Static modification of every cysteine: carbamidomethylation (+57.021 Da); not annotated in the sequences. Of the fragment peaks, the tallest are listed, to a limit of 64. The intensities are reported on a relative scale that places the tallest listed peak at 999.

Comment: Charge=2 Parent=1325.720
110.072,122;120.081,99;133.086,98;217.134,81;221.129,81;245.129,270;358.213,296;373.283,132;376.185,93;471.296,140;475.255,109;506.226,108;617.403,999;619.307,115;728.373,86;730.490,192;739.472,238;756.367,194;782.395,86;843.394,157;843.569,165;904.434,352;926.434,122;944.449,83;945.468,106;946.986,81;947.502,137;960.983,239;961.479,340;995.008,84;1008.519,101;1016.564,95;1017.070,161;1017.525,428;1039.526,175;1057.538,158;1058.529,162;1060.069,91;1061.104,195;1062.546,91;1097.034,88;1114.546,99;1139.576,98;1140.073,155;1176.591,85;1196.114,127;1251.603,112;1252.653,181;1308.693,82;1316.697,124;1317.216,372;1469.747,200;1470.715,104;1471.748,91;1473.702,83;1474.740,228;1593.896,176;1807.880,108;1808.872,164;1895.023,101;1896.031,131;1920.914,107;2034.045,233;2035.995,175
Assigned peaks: 110.072 H immonium; 120.081 F immonium; 217.134 PF-CO internal; 221.129 a2; 245.129 PF internal; 358.213 LPF internal; 373.283 y3; 471.296 ILPF internal; 506.226 b4; 617.403 y5; 619.307 b5; 728.373 a6; 730.490 y6; 756.367 b6; 782.395 b14 2+; 843.394 b7; 843.569 y7; 904.434 b16 2+; 926.434 b8-H2O; 944.449 b8; 960.983 b17 2+; 961.479 b17 2+ M+1; 1008.519 b18-H2O 2+; 1016.564 y18 2+; 1017.070 y18 2+ M+1; 1017.525 b18 2+; 1039.526 b9-H2O; 1057.538 b9; 1114.546 b10; 1139.576 b20 2+; 1140.073 b20 2+ M+1; 1196.114 b21 2+; 1251.603 b11; 1252.653 b22 2+; 1316.697 p-H2O 2+; 1317.216 p-NH3 2+; 1593.896 y14; 1807.880 b16; 1808.872 b16 M+1; 1920.914 b17; 2034.045 b18
Leading candidate: TFEQLHSTIGHQALEDILPFLLK
Reliability: very high
Modifications: none | Formula: C123H192N30O35 | Matched intensity: 73% | Taxon: Homo sapiens | Neutral mass: 2649.425 Da | Residues whose order the peaks leave open: T1-Q4, Q12-L14, E15-D16, P19-F20

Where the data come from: Sample from Homo sapiens. Experimental condition: material: cultured cells; method: SILAC triplex (light, medium, heavy), Q Exactive HCD DDA; mixed cell types: embryonic stem cells, embryonic stem cell-derived MSC, bone marrow-derived MSC; extract: nuclear protein fraction; fraction: 4. The proteins had been digested by trypsin. Dissociation method: HCD.